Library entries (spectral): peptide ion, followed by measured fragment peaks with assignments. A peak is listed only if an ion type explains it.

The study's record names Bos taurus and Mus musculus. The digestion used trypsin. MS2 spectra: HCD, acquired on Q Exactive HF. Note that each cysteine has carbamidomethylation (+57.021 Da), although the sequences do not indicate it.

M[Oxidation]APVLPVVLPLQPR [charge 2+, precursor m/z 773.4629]
169.1331 : 216 internal PV-CO,
175.1178 : 33 y1,
191.0841 : 126 a2,
197.1282 : 290 internal PV,
219.0791 : 106 b2,
272.1703 : 24 y2,
296.1969 : 62 internal PVV,
310.2119 : 119 internal PVL,
316.1287 : 30 b3,
351.2010 : 28 b4-CH4SO,
387.2037 : 80 a4,
409.2814 : 44 internal VLPV,
415.1995 : 132 b4,
500.2892 : 59 a5,
528.2802 : 35 b5,
593.3279 : 36 y5-NH3,
610.3665 : 127 y5,
723.4467 : 47 y6,
822.5224 : 59 y7,
921.5811 : 61 y8,
1018.6374 : 999 y9,
1131.7163 : 119 y10,
1327.8334 : 122 y12
Match confidence: firm